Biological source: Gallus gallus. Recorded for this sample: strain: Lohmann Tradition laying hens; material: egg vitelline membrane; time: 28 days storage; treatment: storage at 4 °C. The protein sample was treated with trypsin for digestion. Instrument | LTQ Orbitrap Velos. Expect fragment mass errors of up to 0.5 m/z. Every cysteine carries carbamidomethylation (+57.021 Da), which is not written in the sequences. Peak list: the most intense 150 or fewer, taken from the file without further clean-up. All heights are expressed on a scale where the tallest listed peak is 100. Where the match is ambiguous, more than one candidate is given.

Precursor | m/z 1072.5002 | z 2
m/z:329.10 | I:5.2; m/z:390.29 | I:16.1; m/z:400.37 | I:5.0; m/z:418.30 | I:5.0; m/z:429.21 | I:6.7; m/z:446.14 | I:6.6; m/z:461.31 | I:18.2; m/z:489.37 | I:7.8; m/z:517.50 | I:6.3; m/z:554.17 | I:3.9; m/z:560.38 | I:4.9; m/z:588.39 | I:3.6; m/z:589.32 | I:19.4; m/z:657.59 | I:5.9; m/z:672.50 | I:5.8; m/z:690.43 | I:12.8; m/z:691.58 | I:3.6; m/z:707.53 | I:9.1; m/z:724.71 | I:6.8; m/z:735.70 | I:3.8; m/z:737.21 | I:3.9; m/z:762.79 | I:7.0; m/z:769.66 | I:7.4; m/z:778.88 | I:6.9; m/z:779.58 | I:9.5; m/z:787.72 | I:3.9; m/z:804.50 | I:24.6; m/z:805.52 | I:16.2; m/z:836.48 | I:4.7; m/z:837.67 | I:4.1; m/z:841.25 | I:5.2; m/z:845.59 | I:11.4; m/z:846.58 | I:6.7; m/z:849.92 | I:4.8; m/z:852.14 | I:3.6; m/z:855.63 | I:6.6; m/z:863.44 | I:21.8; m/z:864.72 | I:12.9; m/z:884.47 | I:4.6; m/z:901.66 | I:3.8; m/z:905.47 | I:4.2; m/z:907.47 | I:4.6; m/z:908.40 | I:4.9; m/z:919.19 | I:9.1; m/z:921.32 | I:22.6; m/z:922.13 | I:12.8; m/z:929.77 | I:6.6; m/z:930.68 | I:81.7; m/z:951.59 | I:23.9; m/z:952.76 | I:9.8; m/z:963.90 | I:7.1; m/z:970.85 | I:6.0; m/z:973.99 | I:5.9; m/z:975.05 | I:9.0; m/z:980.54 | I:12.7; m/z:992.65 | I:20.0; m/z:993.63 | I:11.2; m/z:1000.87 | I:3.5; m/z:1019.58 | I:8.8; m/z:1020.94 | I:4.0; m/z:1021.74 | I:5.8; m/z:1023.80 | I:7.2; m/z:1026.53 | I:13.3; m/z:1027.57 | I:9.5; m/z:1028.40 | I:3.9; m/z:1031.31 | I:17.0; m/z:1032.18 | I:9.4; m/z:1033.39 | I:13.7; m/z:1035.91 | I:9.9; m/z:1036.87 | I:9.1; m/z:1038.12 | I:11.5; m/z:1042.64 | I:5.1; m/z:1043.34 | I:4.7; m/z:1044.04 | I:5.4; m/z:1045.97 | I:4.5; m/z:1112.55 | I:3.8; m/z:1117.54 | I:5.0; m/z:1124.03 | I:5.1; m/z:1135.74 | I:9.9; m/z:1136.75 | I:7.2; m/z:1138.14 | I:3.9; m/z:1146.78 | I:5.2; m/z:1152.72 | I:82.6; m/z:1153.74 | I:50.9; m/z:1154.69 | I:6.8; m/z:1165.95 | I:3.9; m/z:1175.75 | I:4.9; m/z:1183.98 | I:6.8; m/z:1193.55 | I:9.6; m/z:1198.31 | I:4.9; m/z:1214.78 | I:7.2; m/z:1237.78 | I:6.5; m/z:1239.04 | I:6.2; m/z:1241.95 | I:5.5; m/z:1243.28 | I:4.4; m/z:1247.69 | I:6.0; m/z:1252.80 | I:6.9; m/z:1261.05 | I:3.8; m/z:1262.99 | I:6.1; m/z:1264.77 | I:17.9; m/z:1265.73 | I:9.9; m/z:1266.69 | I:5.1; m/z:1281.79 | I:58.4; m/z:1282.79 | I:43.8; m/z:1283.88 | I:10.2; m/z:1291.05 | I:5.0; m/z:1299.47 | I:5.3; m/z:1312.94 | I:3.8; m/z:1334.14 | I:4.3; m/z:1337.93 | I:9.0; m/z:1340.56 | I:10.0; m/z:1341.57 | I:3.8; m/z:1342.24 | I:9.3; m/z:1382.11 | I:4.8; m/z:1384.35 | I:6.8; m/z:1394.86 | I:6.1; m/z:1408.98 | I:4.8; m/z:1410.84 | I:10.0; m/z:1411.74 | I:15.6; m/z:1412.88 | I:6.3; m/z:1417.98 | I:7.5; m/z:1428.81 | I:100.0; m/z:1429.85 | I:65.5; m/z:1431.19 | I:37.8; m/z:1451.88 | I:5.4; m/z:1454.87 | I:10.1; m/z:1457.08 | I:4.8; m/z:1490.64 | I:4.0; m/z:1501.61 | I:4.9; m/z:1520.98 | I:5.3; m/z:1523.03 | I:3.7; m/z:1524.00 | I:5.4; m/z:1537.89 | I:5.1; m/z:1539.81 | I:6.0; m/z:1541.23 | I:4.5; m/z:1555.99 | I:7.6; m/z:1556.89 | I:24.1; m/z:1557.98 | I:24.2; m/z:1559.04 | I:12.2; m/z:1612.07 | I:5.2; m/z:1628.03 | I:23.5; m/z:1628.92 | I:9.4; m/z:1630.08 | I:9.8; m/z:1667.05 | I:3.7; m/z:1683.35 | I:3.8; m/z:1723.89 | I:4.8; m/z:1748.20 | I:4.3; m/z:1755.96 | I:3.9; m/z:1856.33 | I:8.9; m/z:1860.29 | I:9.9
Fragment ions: 390.29 [y3], 461.31 [y4], 589.32 [y5], 690.43 [y6], 804.50 [y7], 951.59 [y8], 1152.72 [y10], 1281.79 [y11], 1428.81 [y12], 1556.89 [y13], 1628.03 [y14], 517.50 [b4], 588.39 [b5], 863.44 [b7], 992.65 [b8], 1193.55 [b10], 1340.56 [b11], 1454.87 [b12], 1555.99 [b13], 672.50 [y6-18], 1264.77 [y11-17], 1410.84 [y12-18], 1411.74 [y12-17], 1539.81 [y13-17], 845.59 [b7-18], 1175.75 [b10-18], 1537.89 [b13-18], 418.30 [a3], 489.37 [a4], 560.38 [a5], 691.58 [y6 M+1], 805.52 [y7 M+1], 952.76 [y8 M+1], 993.63 [b8 M+1], 1153.74 [y10 M+1], 1265.73 [y11-17 M+1], 1282.79 [y11 M+1], 1341.57 [b11 M+1], 1412.88 [y12-17 M+1], 1429.85 [y12 M+1], 1557.98 [y13 M+1], 1628.92 [y14 M+1]
Rank 1: WVCAAKFESNFNTQATNR [high, 99%]
Molecular formula: C93H138N28O29S | Calculated mass: 2142.9905 Da | Precursor error: -2.2 ppm | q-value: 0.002 | Protein match: Lysozyme C (LYZ, P00698) | Protein positions: 46-63 | Taxon: Gallus gallus | Cleavage: one end was not made by the enzyme | Stretches of unproven order: W1-A4, S9-N10, T16-R18